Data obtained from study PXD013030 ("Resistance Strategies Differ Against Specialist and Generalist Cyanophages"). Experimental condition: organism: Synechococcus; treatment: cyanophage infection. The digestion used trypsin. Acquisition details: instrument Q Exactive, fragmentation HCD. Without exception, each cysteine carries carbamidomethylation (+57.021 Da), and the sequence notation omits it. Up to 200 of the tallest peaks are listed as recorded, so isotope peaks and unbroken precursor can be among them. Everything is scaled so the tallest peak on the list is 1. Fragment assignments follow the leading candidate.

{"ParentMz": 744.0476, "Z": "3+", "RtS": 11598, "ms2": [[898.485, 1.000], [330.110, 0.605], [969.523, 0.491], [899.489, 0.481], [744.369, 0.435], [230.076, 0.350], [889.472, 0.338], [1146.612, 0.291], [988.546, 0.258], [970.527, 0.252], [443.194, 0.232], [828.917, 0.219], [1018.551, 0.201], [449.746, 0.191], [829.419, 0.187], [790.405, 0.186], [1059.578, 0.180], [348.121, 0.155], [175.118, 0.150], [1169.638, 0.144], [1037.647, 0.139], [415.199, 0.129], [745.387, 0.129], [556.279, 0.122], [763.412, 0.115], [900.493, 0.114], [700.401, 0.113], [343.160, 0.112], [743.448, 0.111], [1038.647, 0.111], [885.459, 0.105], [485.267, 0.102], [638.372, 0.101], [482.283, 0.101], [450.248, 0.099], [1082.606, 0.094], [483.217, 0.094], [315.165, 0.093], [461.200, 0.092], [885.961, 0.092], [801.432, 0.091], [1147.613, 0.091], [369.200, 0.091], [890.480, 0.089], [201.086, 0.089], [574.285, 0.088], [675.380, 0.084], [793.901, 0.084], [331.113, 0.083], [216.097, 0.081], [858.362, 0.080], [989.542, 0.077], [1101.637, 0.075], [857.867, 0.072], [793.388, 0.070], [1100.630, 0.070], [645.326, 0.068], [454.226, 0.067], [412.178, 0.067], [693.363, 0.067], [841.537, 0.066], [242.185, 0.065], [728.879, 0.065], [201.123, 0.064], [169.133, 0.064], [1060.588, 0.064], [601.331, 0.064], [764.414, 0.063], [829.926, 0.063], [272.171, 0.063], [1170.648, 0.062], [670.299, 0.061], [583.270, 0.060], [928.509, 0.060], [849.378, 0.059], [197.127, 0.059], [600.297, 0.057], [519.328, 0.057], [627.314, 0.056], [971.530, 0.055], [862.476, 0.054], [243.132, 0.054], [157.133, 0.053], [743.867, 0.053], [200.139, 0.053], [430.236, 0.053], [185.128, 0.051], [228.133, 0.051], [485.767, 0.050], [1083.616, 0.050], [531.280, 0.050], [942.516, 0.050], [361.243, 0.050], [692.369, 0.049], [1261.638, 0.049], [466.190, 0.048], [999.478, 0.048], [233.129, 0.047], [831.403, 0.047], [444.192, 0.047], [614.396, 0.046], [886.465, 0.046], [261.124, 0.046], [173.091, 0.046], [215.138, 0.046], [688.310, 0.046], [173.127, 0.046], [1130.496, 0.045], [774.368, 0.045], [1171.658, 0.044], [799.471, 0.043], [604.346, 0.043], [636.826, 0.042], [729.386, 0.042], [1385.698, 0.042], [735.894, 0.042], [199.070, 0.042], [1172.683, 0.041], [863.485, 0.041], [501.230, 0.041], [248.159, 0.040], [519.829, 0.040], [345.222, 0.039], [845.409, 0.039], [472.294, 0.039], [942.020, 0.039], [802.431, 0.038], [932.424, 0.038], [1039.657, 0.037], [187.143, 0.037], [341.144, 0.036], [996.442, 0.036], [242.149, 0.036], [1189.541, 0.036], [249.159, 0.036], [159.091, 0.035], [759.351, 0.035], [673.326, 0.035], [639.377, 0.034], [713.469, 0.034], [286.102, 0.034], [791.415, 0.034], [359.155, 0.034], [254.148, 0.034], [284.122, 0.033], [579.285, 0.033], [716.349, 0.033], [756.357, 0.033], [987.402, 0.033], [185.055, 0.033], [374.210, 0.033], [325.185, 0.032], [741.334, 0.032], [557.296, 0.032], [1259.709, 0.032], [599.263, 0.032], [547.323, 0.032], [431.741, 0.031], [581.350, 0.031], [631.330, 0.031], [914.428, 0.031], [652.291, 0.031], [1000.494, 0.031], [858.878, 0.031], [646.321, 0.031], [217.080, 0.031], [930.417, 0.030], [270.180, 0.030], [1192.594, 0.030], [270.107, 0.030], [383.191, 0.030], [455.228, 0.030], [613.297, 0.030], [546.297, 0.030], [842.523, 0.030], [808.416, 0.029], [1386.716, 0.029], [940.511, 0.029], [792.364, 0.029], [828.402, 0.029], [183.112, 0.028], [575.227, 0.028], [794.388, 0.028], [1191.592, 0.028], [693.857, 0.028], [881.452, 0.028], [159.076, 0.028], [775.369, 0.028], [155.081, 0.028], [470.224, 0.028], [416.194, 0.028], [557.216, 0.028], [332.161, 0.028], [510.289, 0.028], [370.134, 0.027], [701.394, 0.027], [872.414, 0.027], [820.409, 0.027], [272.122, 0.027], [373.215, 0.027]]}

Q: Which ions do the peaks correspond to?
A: int. LA-CO (157.133), int. AS (159.076), a2+ (173.091), int. SI-CO (173.127), y1+ (175.118), int. SI-H2O (183.112), int. LA (185.128), int. SE-H2O (199.070), b2+ (201.086), int. SI (201.123), int. SE (217.080), y4-NH3++ (233.129), int. M(ox)L (261.124), int. GVI (270.180), int. AEA (272.122), b3-CH4SO+ (284.122), b3-H2O+ (330.110), b3-H2O+ isotope (331.113), int. AM(ox)L (332.161), b3+ (348.121), int. AEAS (359.155), y3+ (369.200), int. M(ox)LL (374.210), b4-H2O+ (443.194), y8++ (449.746), y8++ isotope (450.248), b4+ (461.200), y4+ (482.283), y9++ (485.267), y9++ isotope (485.767), b5-CH4SO+ (510.289), a5+ (546.297), b5-H2O+ (556.279), b5+ (574.285), y5+ (581.350), b6-H2O+ (627.314), y6+ (638.372), y6+ isotope (639.377), b6+ (645.326), y13++ (693.363), y14++ (728.879), y14++ isotope (729.386), b7-H2O+ (756.357), b7+ (774.368), b7+ isotope (775.369), y7+ (801.432), y7+ isotope (802.431), y16-NH3++ (820.409), y16++ (828.917), y16++ isotope (829.419), y16++ 2nd isotope (829.926), b8+ (845.409), y8-NH3+ (881.452), y17++ (885.459), y17++ isotope (885.961), y17++ 2nd isotope (886.465), y8+ (898.485), y8+ isotope (899.489), y8+ 2nd isotope (900.493), b9-H2O+ (914.428), y9+ (969.523), y9+ isotope (970.527), y9+ 2nd isotope (971.530), y10+ (1082.606), y10+ isotope (1083.616), b11-H2O+ (1130.496), y11+ (1169.638), y11+ isotope (1170.648), y11+ 2nd isotope (1171.658)

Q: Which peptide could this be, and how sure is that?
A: EAM(ox)LLAEASESIAPYGVIGHR 90%

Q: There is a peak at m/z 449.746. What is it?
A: Assignment for m/z 449.746: y8++, i.e. the last 8 residues (PYGVIGHR), charge 2+.

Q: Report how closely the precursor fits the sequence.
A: The theoretical value, m/z 744.0439, yields a relative error of +4.9 ppm.

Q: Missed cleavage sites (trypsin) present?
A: Missed cleavages: none.

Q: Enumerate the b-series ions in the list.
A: b2, b3, b4, b5, b6, b7 and b8.